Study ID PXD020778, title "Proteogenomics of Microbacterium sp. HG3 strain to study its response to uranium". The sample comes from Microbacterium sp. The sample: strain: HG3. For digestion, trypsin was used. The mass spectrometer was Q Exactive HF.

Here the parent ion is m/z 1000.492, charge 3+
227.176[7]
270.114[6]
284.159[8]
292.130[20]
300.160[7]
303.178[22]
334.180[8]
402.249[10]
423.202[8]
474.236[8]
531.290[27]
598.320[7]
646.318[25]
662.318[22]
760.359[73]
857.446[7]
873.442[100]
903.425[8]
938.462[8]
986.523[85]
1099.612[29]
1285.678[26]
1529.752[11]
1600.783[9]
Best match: STLM[Oxidation]NVLYGLYQADEGEILLNDEVQR (0.99)
Modifications: oxidation on M4
Chemical formula: C130H207N33O46S
Calculated mass: 2998.4594 Da
Share of listed intensity explained: 92%
Bond coverage: 13 of 25
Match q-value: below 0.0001
Neutral mass: 2998.454 Da
Order taken from the database: S1-V6, L7-Y8, G9-Q12, D14-E15, G16-E17, Q25-R26
Peak assignments: 303.178 [y2 +QR], 402.249 [y3 +V], 531.290 [y4 +E], 646.318 [y5 +D], 760.359 [y6 +N], 873.442 [y7 +L], 986.523 [y8 +L], 1099.612 [y9 +I], 1285.678 [y11 +GE], 1529.752 [y13 +DE], 1600.783 [y14 +A], 662.318 [b6], 938.462 [b8 +LY], 284.159 [b3-H2O], 598.320 [b6-CH4SO], 227.176 [int. IL], 292.130 [int. YQ], 474.236 [int. LM[Oxidation]NV]